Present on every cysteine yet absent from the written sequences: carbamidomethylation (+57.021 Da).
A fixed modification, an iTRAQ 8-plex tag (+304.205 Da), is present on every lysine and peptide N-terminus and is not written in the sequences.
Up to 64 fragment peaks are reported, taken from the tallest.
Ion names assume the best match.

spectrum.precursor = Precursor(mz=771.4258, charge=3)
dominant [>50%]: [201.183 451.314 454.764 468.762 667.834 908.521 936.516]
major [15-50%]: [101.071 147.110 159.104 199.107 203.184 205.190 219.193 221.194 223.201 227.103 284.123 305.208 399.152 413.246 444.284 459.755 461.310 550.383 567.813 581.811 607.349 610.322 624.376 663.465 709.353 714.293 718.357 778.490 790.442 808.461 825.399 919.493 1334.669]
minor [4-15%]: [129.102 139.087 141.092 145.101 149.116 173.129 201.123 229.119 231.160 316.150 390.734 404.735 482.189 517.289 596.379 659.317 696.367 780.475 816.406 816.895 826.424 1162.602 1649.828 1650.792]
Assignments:
451.31,y1
550.38,y2
663.47,y3
778.49,y4
461.31,b1
231.16,b1²⁺
624.38,b2
808.46,b4
404.74,b4²⁺
936.52,b5
468.76,b5²⁺
517.29,b6²⁺
1162.60,b7
581.81,b7²⁺
610.32,b8²⁺
1334.67,b9
667.83,b9²⁺
718.36,b10²⁺
1649.83,b12
825.40,b12²⁺
607.35,b2-NH3
790.44,b4-H2O
919.49,b5-NH3
459.76,b5-H2O²⁺
659.32,b9-NH3²⁺
709.35,b10-H2O²⁺
816.41,b12-H2O²⁺
816.90,b12-NH3²⁺
596.38,a2
908.52,a5
173.13,int. TV-CO
199.11,int. PE-CO
201.12,int. TV
227.10,int. PE
229.12,int. DL
284.12,int. PEG
316.15,int. DTV
399.15,int. PEGD
101.07,imm. Q
Peptide candidates: {"RYPSQPEGDTVDLVK": "99%"}
Modifications: only the fixed ones; Elemental formula: C88[13C]14H166N26[15N]2O32; Monoisotopic mass: 2311.2633 Da; Error: -3.4 ppm; Share of listed intensity explained: 66%; Cleavages seen: 13 of 14; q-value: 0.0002; Measured neutral mass: 2311.256 Da; Order not shown by the fragments: P3-S4

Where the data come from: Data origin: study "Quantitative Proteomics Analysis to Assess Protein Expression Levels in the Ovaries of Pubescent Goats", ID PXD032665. The material is from Capra hircus. Conditions of this sample: strain: Anhui white goat; material: ovary; itraq mix: prepubertal and pubertal ovaries. Protein digestion was performed with trypsin. Spectra were acquired on Q Exactive HF.